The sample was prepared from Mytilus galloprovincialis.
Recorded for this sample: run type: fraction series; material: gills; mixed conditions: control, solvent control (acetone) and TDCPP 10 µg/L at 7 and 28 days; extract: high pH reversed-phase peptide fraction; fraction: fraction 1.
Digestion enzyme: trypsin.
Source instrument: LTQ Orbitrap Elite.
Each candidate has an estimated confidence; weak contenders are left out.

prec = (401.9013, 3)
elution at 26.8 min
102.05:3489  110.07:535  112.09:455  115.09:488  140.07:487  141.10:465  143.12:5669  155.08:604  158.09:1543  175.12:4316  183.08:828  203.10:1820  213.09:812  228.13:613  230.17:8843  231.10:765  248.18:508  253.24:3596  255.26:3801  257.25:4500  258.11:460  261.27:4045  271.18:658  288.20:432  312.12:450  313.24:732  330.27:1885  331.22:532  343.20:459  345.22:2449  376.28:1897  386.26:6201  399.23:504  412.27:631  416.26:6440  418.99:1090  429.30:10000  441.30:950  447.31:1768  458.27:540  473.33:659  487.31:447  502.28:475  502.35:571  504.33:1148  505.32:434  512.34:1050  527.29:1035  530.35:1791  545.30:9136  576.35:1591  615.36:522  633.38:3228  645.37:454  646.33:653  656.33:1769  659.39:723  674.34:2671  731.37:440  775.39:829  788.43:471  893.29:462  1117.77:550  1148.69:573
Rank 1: AK[+229.1629]TEEAGLR
Reliability: high, 99%
Alternative assignments: none in contention
Elemental formula: C48[13C]4H91N14[15N]O17 | Calculated mass: 1202.6822 Da | Precursor mass error: -0.1 ppm | Cleavages seen: 7 of 8 | Protein match: Rootletin (MGAL_10B030738, A0A8B6DTX0) | Position in protein: 766-774 | Species: Mytilus galloprovincialis | Precursor neutral mass: 1202.682 Da | Order taken from the database: A1-K2
Peaks accounted for:
102.05:3489 [imm. E]  110.07:535 [n/a]  112.09:455 [imm. R-NH3]  115.09:488 [n/a]  140.07:487 [n/a]  141.10:465 [n/a]  143.12:5669 [n/a]  155.08:604 [n/a]  158.09:1543 [y1-NH3]  175.12:4316 [y1]  183.08:828 [n/a]  203.10:1820 [n/a]  213.09:812 [n/a]  228.13:613 [n/a]  230.17:8843 [tag ion]  231.10:765 [n/a]  248.18:508 [n/a]  253.24:3596 [n/a]  255.26:3801 [n/a]  257.25:4500 [n/a]  258.11:460 [int EAG]  261.27:4045 [n/a]  271.18:658 [y2-NH3]  288.20:432 [y2]  312.12:450 [n/a]  313.24:732 [n/a]  330.27:1885 [n/a]  331.22:532 [n/a]  343.20:459 [n/a]  345.22:2449 [y3]  376.28:1897 [n/a]  386.26:6201 [n/a]  399.23:504 [y4-NH3]  412.27:631 [b2-NH3]  416.26:6440 [y4]  418.99:1090 [n/a]  429.30:10000 [b2]  441.30:950 [n/a]  447.31:1768 [n/a]  458.27:540 [n/a]  473.33:659 [n/a]  487.31:447 [n/a]  502.28:475 [n/a]  502.35:571 [a3]  504.33:1148 [n/a]  505.32:434 [n/a]  512.34:1050 [b3-H2O]  527.29:1035 [y5-H2O]  530.35:1791 [b3]  545.30:9136 [y5]  576.35:1591 [n/a]  615.36:522 [n/a]  633.38:3228 [n/a]  645.37:454 [n/a]  646.33:653 [n/a]  656.33:1769 [y6-H2O]  659.39:723 [b4]  674.34:2671 [y6]  731.37:440 [n/a]  775.39:829 [y7]  788.43:471 [b5]  893.29:462 [n/a]  1117.77:550 [n/a]  1148.69:573 [n/a]